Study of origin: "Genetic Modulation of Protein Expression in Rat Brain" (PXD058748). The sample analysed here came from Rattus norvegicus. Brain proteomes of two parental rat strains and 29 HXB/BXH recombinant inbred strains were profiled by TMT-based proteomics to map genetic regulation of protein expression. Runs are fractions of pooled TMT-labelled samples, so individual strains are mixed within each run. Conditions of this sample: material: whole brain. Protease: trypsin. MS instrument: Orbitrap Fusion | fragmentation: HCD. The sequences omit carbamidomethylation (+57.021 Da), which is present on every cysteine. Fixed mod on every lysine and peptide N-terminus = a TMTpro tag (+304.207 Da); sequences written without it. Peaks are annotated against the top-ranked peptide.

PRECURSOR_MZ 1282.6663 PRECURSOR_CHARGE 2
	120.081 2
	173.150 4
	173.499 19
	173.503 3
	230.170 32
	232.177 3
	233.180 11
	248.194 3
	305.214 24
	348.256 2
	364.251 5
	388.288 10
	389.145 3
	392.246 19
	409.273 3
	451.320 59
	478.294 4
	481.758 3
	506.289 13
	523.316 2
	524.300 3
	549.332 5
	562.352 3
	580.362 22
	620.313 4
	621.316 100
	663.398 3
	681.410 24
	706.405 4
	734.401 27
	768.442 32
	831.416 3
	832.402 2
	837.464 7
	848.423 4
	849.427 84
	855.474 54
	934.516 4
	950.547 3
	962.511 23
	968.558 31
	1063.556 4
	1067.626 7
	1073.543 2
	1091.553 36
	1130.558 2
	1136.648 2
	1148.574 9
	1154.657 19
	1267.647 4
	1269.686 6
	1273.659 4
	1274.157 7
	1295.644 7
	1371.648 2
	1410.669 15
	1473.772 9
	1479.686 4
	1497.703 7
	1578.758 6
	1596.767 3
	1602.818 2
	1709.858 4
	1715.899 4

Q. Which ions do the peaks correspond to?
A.
451.320: y1
580.362: y2
681.410: y3
768.442: y4
855.474: y5
968.558: y6
1067.626: y7
1154.657: y8
1269.686: y9
1473.772: y11
1602.818: y12
1715.899: y13
392.246: b1
506.289: b2
621.316: b3
734.401: b4
849.427: b5
962.511: b6
1091.553: b7
1148.574: b8
1295.644: b9
1410.669: b10
1497.703: b11
1596.767: b12
1709.858: b13
562.352: y2-18
663.398: y3-18
837.464: y5-18
950.547: y6-18
1136.648: y8-18
831.416: b5-18
832.402: b5-17
1073.543: b7-18
1130.558: b8-18
1479.686: b11-18
1578.758: b12-18
364.251: a1
478.294: a2
706.405: a4
934.516: a6
1063.556: a7
1267.647: a9
1273.659: precursor-18(2+)
1274.157: precursor-17(2+)
120.081: Imm-F
305.214: intact tag

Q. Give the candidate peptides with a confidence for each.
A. SNDIDLEGFDSVISSTEK (high)

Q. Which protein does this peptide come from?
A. SH3 domain-containing kinase-binding protein 1 (Sh3kbp1, Q925Q9), residues 502 to 519.

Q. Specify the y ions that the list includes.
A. y1, y2, y3, y4, y5, y6, y7, y8, y9, y11, y12 and y13.

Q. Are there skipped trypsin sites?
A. It has none.